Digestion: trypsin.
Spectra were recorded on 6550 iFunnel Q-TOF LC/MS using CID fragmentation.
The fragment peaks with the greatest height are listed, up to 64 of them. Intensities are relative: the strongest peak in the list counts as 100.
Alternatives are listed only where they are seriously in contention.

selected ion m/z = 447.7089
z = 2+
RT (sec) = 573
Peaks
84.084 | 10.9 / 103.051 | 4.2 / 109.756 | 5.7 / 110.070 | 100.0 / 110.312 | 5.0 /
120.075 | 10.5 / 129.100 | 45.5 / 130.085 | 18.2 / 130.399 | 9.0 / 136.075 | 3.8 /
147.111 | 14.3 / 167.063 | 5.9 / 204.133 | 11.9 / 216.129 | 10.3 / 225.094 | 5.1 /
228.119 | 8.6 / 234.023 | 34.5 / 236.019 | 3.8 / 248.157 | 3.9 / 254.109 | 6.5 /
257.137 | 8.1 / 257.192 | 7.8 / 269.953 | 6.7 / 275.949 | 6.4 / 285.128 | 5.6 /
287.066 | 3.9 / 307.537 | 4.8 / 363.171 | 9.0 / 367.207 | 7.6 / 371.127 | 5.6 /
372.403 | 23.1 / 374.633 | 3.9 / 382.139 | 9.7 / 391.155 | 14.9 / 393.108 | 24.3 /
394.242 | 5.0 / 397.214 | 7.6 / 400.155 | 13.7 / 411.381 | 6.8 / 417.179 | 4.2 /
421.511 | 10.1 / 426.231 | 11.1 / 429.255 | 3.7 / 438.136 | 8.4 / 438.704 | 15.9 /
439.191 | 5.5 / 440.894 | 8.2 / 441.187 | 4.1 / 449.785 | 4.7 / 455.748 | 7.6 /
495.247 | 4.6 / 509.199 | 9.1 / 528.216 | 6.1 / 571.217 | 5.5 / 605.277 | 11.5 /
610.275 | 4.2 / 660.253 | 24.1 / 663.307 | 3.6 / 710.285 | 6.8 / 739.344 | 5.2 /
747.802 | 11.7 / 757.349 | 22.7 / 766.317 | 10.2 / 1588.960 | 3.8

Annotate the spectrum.
y1+ +K = 147.111, y2+ +G = 204.133, y4+ +QY = 495.247, y5+ +D = 610.275, y6+ +F = 757.349, b2+ +HF = 285.128, b3+ +D = 400.155, b4+ +Q = 528.216, y1-H2O+ = 129.100, y1-NH3+ = 130.085, y6-H2O+ = 739.344, b3-H2O+ = 382.139, a2+ = 257.137, parent-H2O++ = 438.704, parent-NH3++ = 439.191, FDQ internal = 391.155, immonium H = 110.070, immonium Y = 136.075

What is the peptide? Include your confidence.
HFDQYGK - 0.99

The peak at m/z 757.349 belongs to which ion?
m/z 757.349: y6+, the last 6 residues (FDQYGK), charge 1+.

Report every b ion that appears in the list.
b2, b3 and b4.

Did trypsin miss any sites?
No, none.

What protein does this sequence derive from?
Arginine/serine-rich-splicing factor RSP40 (L484_015733, W9S7E2, Morus notabilis), residues 291 to 297 (other genes whose proteins hold it: 1).